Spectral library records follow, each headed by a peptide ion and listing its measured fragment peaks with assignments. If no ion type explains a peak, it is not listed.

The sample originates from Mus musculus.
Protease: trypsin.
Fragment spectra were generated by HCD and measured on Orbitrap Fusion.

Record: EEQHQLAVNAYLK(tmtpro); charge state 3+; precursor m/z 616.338
ion 451.32: 100 "y1"; ion 564.41: 73 "y2"; ion 136.08: 48 "immonium Y"; ion 836.39: 30 "b7"; ion 935.46: 23 "b8"
ion 110.07: 21 "immonium H"; ion 727.47: 19 "y3"; ion 765.36: 18 "b6"; ion 634.26: 16 "b5-H2O"; ion 818.38: 15 "b7-H2O"
ion 1120.54: 12 "b10"; ion 652.27: 12 "b5"; ion 305.22: 12 "tag ion"; ion 214.12: 8 "int VN"; ion 158.09: 8 "int NA-CO"
ion 266.13: 7 "int QH"; ion 524.21: 6 "b4"; ion 1049.51: 6 "b9"; ion 506.20: 6 "b4-H2O"; ion 418.70: 6 "b7++"
ion 747.34: 6 "b6-H2O"; ion 560.78: 5 "b10++"; ion 101.07: 5 "immonium Q"; ion 186.09: 5 "int NA"; ion 102.06: 5 "a1"
ion 171.11: 4 "int AV"
Certainty: 0.99

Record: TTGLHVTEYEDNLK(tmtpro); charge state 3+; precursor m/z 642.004
ion 451.32: 100 "y1"; ion 136.08: 40 "immonium Y"; ion 564.40: 21 "y2"; ion 839.43: 18 "b8"; ion 609.34: 16 "b6"
ion 110.07: 14 "immonium H"; ion 305.21: 14 "tag ion"; ion 510.27: 12 "b5"; ion 776.45: 10 "y4-NH3"; ion 102.05: 10 "immonium E"
ion 821.42: 9 "b8-H2O"; ion 710.39: 8 "b7"; ion 482.27: 8 "a5"; ion 1246.56: 8 "b11"; ion 230.08: 7 "int DN"
ion 1002.49: 7 "b9"; ion 293.11: 7 "int EY"; ion 308.17: 6 "int GLH"; ion 237.14: 6 "int HV"; ion 793.48: 6 "y4"
ion 175.11: 6 "a2"; ion 203.10: 6 "b2"; ion 581.34: 5 "a6"; ion 678.45: 5 "y3"; ion 692.38: 4 "b7-H2O"
ion 661.42: 4 "y3-NH3"; ion 209.14: 4 "int HV-CO"
Certainty: 0.99

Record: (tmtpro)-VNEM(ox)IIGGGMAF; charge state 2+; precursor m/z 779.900
ion 794.41: 100 "b4"; ion 907.49: 61 "b5"; ion 647.37: 32 "b3"; ion 404.28: 21 "b1"; ion 730.41: 18 "b4-CH4SO"
ion 843.49: 18 "b5-CH4SO"; ion 518.33: 15 "b2"; ion 237.12: 14 "y2"; ion 166.09: 13 "y1"; ion 120.08: 12 "immonium F"
ion 1020.57: 11 "b6"; ion 1191.64: 11 "b9"; ion 879.50: 10 "a5"; ion 104.05: 10 "immonium M"; ion 776.40: 8 "b4-H2O"
ion 305.22: 7 "tag ion"; ion 956.58: 6 "b6-CH4SO"; ion 285.16: 6 "int IGGG"; ion 391.13: 6 "int NEM(ox)"; ion 172.07: 6 "int GGG"
ion 1127.64: 5 "b9-CH4SO"; ion 376.29: 5 "a1"; ion 890.47: 5 "b5-NH3"; ion 303.11: 5 "int GGGM"; ion 228.14: 4 "int IGG"
ion 889.48: 4 "b5-H2O"; ion 1070.62: 4 "b8-CH4SO"; ion 1077.60: 3 "b7"; ion 619.37: 3 "a3"; ion 317.13: 3 "int GGMA"
ion 246.09: 3 "int GGM"
Certainty: 0.99